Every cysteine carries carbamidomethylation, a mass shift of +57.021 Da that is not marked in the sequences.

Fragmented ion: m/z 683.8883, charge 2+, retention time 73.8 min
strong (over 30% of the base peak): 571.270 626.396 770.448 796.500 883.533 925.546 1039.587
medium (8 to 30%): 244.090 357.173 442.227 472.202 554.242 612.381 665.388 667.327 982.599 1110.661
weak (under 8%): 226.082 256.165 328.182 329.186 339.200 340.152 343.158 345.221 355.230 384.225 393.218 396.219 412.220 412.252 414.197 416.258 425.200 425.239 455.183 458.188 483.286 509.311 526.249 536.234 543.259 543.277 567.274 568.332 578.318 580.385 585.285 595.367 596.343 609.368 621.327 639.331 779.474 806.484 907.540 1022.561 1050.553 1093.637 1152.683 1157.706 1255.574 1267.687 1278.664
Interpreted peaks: {"345.221": "y3+", "416.258": "y4+", "626.396": "y6+", "796.500": "y8+", "925.546": "y9+", "1039.587": "y10+", "1152.683": "y11+", "1267.687": "y12+", "328.182": "b3+", "442.227": "b4+", "571.270": "b5+", "1022.561": "b10+", "609.368": "y6-NH3+", "779.474": "y8-NH3+", "907.540": "y9-H2O+", "568.332": "y11-NH3++", "425.200": "b4-NH3+", "554.242": "b5-NH3+", "667.327": "b6-NH3+", "543.277": "a5+", "226.082": "int NE-H2O", "244.090": "int NE", "339.200": "int GPLA", "343.158": "int DIN", "355.230": "int LALG", "357.173": "int INE", "414.197": "int NEIG", "472.202": "int DINE"}
Ranked matches:
1) VDINEIGPLALGR 0.99
Modified residues: none
Calculated mass: 1365.7616 Da
Share of listed intensity explained: 61%
Order taken from the database: I6-G7, P8-L9, L11-R13
Probably mixed in: AALQVLSAPNLLR, charge 2, m/z 683.41; its peaks: b3+ 256.165, b4+ 384.225, b5+ 483.286, y5+ 612.381, y7+ 770.448, y8+ 883.533, y9+ 982.599, y10+ 1110.661

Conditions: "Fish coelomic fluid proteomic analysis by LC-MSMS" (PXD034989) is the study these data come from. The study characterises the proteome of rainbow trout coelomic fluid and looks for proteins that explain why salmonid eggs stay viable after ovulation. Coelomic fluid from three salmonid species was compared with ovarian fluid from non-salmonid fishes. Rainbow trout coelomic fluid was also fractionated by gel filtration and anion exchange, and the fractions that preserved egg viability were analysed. Digestion of the proteins employed trypsin. Instrument | timsTOF Pro.